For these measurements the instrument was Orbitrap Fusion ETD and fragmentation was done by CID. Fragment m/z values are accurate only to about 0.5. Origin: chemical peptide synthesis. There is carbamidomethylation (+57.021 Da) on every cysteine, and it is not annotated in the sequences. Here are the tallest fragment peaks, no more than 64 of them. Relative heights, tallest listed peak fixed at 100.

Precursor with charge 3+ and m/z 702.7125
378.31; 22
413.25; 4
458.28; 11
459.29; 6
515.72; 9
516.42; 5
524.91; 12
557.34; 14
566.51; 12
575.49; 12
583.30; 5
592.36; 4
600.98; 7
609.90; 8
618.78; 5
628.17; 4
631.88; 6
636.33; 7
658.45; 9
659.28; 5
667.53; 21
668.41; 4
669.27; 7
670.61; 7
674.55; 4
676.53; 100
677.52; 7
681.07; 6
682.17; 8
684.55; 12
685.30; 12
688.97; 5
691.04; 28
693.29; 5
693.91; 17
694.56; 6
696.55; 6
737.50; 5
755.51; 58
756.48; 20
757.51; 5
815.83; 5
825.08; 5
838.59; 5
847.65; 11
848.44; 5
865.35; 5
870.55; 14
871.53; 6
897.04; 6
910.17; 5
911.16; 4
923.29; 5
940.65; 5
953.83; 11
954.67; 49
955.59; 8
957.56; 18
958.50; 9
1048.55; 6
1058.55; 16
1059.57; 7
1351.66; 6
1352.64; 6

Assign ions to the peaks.
458.28: y4, 557.34: y5, 658.45: y6, 755.51: y7, 378.31: y7++, 870.55: y8, 957.56: y9, 1058.55: y10, 693.91: y13++, 847.65: y16++, 897.04: y17++, 954.67: y18++, 413.25: b4, 583.30: b6, 1048.55: b10, 524.91: b10++, 575.49: b11++, 618.78: b12++, 1351.66: b13, 676.53: b13++, 825.08: b16++, 910.17: b18++, 737.50: y7-H2O, 515.72: b10-H2O++, 566.51: b11-H2O++, 609.90: b12-H2O++, 667.53: b13-H2O++, 659.28: y6 isotope, 756.48: y7 isotope, 871.53: y8 isotope, 958.50: y9 isotope, 1059.57: y10 isotope, 1352.64: b13 isotope

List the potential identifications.
TPDVGLHQSLTSDPTVAVLR
Assignment confidence: secure

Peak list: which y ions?
y4, y5, y6, y7, y8, y9, y10, y13, y16, y17 and y18.

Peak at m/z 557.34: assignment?
That's y5 at m/z 557.34, in other words the last 5 residues (VAVLR), charge 1+.